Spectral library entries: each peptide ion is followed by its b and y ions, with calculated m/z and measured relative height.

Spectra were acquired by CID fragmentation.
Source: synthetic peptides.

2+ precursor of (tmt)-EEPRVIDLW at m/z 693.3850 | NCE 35
318.181 1.0 = y2
359.213 6.0 = b1
371.208 4.0 = b4++
420.742 2.0 = b5++
477.285 3.0 = b6++
488.255 30.0 = b2
534.798 100.0 = b7++
591.340 15.0 = b8++
898.515 27.0 = y7
1027.557 3.0 = y8
1068.589 1.0 = b7
1181.673 2.0 = b8

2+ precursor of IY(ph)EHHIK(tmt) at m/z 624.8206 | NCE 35
312.115 2.0 = b4++
357.121 10.0 = b2
376.276 100.0 = y1
380.644 1.0 = b5++
382.242 19.0 = y4++
437.186 13.0 = b6++
446.764 12.0 = y5++
486.164 20.0 = b3
489.360 74.0 = y2
568.279 17.0 = y6++
760.281 35.0 = b5
763.478 20.0 = y4
873.365 41.0 = b6
892.520 6.0 = y5
1135.550 1.0 = y6

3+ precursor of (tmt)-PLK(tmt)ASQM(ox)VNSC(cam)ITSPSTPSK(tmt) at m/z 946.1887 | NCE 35
376.276 8.0 = y1
399.286 2.0 = b3++
423.250 1.0 = y6++
434.805 1.0 = b4++
440.307 2.0 = b2
463.308 2.0 = y2
478.321 1.0 = b5++
542.350 5.0 = b6++
560.361 32.0 = y3
573.832 1.0 = y9++
615.868 5.0 = b7++
661.408 7.0 = y4
665.402 7.0 = b8++
722.423 14.0 = b9++
748.440 8.0 = y5
765.939 8.0 = b10++
797.565 4.0 = b3
803.919 1.0 = y13++
845.493 100.0 = y6
868.602 5.0 = b4
877.437 1.0 = y14++
902.497 52.0 = b12++
932.525 20.0 = y7
953.021 5.0 = b13++
955.634 15.0 = b5
996.537 38.0 = b14++
1033.573 38.0 = y8
1045.063 1.0 = b15++
1083.693 3.0 = b6
1088.579 7.0 = b16++
1139.103 13.0 = b17++
1146.657 8.0 = y9
1199.130 2.0 = y18++
1230.728 4.0 = b7
1306.687 5.0 = y10
1329.797 3.0 = b8
1393.719 3.0 = y11
1443.839 2.0 = b9
1507.762 4.0 = y12
1530.871 1.0 = b10
1803.986 1.0 = b12
1992.066 1.0 = b14

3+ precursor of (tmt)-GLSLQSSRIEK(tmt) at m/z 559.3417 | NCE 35
287.192 3.0 = b1
376.276 19.0 = y1
400.276 4.0 = b2
431.271 3.0 = y5++
474.787 5.0 = y6++
487.308 7.0 = b3
505.318 13.0 = y2
529.811 15.0 = b8++
538.817 100.0 = y7++
586.353 2.0 = b9++
595.359 2.0 = y8++
600.392 7.0 = b4
618.402 13.0 = y3
638.875 6.0 = y9++
650.875 12.0 = b10++
695.417 3.0 = y10++
728.450 8.0 = b5
774.503 2.0 = y4
815.482 2.0 = b6
902.514 1.0 = b7

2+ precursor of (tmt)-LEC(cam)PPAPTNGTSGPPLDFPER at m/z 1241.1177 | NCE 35
401.214 3.0 = y3
472.297 23.0 = b2
548.283 100.0 = y4
632.328 34.0 = b3
663.310 5.0 = y5
729.380 8.0 = b4
776.394 2.0 = y6
792.886 2.0 = y15++
826.433 2.0 = b5
828.405 1.0 = y16++
873.446 7.0 = y7
876.931 1.0 = y17++
897.470 39.0 = b6
925.458 23.0 = y18++
970.499 18.0 = y8
1005.473 1.0 = y19++
1027.521 14.0 = y9
1095.571 4.0 = b8
1114.553 12.0 = y10
1209.614 15.0 = b9
1215.600 5.0 = y11
1266.635 2.0 = b10
1272.622 6.0 = y12
1367.683 4.0 = b11
1386.665 5.0 = y13
1454.715 3.0 = b12
1487.713 3.0 = y14
1511.736 13.0 = b13
1584.765 49.0 = y15
1608.789 4.0 = b14
1655.802 3.0 = y16
1752.855 10.0 = y17
1818.926 3.0 = b16
1849.908 34.0 = y18
1933.953 48.0 = b17

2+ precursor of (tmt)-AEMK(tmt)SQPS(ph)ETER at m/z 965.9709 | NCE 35
405.209 3.0 = y3
430.250 2.0 = b2
463.684 1.0 = y7++
534.252 2.0 = y4
561.290 2.0 = b3
567.323 1.0 = b6++
615.849 1.0 = b7++
701.250 11.0 = y5
798.303 6.0 = y6
878.915 6.0 = b11++
918.548 100.0 = b4
926.362 31.0 = y7
1005.580 4.0 = b5
1013.394 1.0 = y8
1133.639 26.0 = b6
1756.823 2.0 = b11

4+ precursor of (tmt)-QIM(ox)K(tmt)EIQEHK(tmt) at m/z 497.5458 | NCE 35
257.171 40.0 = y2++
376.276 53.3 = y1
442.264 40.0 = y5++
471.313 13.3 = b2
488.307 13.3 = b4++
513.335 46.7 = y2
537.969 33.3 = b9+++
543.985 33.3 = y9+++
552.828 100.0 = b5++
609.370 40.0 = b6++
642.377 26.7 = y3
673.399 33.3 = b7++
737.921 33.3 = b8++
770.436 6.7 = y4

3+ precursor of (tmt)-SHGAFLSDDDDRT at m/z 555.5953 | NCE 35
227.634 8.0 = b2++
256.145 22.0 = b3++
276.167 5.0 = y2
291.664 48.0 = b4++
365.198 100.0 = b5++
391.194 15.0 = y3
412.157 3.0 = y7++
421.740 37.0 = b6++
454.261 8.0 = b2
465.256 16.0 = b7++
468.699 7.0 = y8++
506.221 8.0 = y4
511.283 5.0 = b3
522.769 15.0 = b8++
542.233 4.0 = y9++
580.283 11.0 = b9++
582.320 30.0 = b4
606.262 1.0 = y11++
621.247 18.0 = y5
637.796 27.0 = b10++
695.310 7.0 = b11++
729.388 21.0 = b5
736.274 35.0 = y6
773.360 3.0 = b12++
823.306 96.0 = y7
842.472 3.0 = b6
936.391 21.0 = y8
1083.459 6.0 = y9